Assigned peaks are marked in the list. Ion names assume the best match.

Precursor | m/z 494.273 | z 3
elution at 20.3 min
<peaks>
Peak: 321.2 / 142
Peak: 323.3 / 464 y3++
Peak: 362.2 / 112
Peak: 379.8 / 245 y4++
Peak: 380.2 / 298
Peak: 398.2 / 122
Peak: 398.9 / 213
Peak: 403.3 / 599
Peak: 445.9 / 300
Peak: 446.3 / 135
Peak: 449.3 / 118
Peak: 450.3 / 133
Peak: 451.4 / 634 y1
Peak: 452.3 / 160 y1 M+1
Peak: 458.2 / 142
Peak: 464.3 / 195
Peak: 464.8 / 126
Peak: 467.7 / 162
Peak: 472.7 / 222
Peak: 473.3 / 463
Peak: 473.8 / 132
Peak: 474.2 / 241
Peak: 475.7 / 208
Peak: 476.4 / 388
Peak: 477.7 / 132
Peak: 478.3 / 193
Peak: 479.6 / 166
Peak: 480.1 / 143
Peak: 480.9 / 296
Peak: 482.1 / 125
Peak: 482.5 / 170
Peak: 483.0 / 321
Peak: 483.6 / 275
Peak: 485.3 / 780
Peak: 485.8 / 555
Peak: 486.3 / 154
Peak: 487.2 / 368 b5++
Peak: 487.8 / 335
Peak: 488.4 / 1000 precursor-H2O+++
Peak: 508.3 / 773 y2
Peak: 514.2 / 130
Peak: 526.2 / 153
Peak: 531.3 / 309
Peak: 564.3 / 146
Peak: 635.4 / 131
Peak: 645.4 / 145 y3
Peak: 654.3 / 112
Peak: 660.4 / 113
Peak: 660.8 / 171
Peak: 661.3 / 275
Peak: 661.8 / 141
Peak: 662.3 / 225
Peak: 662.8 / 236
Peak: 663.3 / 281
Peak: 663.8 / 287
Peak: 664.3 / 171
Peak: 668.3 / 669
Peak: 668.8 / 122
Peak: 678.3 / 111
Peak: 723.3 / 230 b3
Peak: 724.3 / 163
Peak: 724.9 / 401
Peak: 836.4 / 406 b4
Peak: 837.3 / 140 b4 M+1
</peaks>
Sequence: (tmtpro)-C(cam)EELHGK(tmtpro)
Confidence in the match: secure, 98%
Explained intensity: 27%
Cleavages seen: 4 of 6
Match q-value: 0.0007
Organism: Homo sapiens

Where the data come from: Sample: Homo sapiens. Sample details: strain: Ramos; material: cells; extract: streptavidin enrichment of probe-labelled proteins (protein-directed ABPP); method: TMT multiplex, MS3, Orbitrap; multiplexed conditions: DMSO or competitors FWG-1A, FWG-1B, FWG-2A, FWG-2B (50 µM, 3 h) followed by alkyne probes FWG-3A, FWG-3B, FWG-4A, FWG-4B (10 µM, 1 h); fraction: 05. The protease used was trypsin. Fragmented using CID. Low-resolution MS/MS; allow 0.5 m/z on fragment masses.